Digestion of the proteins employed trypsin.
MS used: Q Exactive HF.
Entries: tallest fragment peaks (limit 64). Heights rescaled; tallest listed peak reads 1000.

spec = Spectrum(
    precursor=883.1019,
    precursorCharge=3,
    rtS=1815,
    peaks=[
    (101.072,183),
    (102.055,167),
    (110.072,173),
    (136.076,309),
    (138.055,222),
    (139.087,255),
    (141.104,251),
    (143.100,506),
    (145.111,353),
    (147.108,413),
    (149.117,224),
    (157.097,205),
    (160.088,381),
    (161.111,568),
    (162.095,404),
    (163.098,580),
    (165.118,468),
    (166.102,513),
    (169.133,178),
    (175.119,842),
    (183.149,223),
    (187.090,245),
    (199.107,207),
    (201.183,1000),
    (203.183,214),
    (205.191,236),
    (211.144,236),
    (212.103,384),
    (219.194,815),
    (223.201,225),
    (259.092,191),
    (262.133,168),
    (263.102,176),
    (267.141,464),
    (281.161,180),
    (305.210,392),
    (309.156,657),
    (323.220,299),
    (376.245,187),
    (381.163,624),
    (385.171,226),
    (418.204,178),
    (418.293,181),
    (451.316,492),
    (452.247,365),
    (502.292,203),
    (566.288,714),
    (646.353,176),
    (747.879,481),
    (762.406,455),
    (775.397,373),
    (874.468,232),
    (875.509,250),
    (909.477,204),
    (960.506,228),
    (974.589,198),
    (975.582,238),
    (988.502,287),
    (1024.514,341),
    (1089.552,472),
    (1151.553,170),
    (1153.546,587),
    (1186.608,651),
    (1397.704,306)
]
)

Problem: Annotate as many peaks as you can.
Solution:
m/z 101.072: immonium Q
m/z 102.055: immonium E
m/z 175.119: y1
m/z 305.210: tag ion
m/z 309.156: int(PPN)
m/z 452.247: b1
m/z 502.292: b2-CH4SO
m/z 566.288: b2
m/z 646.353: y5
m/z 747.879: y13(2+)
m/z 762.406: b4
m/z 775.397: y6
m/z 874.468: y7
m/z 909.477: b5
m/z 960.506: b6-CH4SO
m/z 988.502: y8
m/z 1024.514: b6
m/z 1089.552: y9
m/z 1153.546: b7
m/z 1186.608: y10
m/z 1397.704: y12

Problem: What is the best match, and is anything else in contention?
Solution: [iTRAQ8plex]-M[Oxidation]NPVFDEPPNPTNVEETLQR [99%]